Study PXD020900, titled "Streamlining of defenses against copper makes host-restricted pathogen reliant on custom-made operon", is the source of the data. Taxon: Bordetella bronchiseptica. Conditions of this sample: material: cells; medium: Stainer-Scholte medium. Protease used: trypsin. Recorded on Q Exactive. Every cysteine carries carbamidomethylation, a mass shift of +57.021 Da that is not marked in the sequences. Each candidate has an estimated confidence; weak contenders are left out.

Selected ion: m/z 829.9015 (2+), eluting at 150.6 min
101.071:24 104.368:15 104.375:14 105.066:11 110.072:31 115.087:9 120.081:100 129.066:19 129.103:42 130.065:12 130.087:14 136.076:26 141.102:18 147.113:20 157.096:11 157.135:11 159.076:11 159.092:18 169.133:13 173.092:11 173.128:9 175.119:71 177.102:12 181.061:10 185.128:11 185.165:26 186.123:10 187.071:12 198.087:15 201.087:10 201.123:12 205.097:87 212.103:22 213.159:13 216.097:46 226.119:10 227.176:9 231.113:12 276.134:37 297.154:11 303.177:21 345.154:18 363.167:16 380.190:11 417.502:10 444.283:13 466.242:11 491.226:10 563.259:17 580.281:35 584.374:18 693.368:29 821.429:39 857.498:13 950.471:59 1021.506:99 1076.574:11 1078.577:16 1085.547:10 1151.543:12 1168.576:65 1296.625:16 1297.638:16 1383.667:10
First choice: FGASQFAEQINYQR
Confidence in the match: 99%
Molecular formula: C74H107N21O23; Monoisotopic mass: 1657.7849 Da; Error: +2.2 ppm; Intensity explained: 65%; Backbone bonds with an ion: 12 of 13; Protein match: Flagellar M-ring protein (fliF, A0ABR4RGE0); Location: 122-135; Precursor neutral mass: 1657.788 Da; Stretches of unproven order: F1-G2
Assignments:
101.071: imm(Q)
120.081: imm(F)
129.066: internal-GA
136.076: imm(Y)
159.076: internal-AS
173.092: internal-AE-CO
175.119: y1
177.102: a2
198.087: internal-SQ-H2O
201.087: internal-AE
205.097: b2
216.097: internal-SQ
276.134: b3
303.177: y2
345.154: b4-H2O
363.167: b4
466.242: y3
491.226: b5
563.259: y4-NH3
580.281: y4
693.368: y5
821.429: y6
950.471: y7
1021.506: y8
1151.543: y9-NH3
1168.576: y9
1296.625: y10
1297.638: y10 M+1
1383.667: y11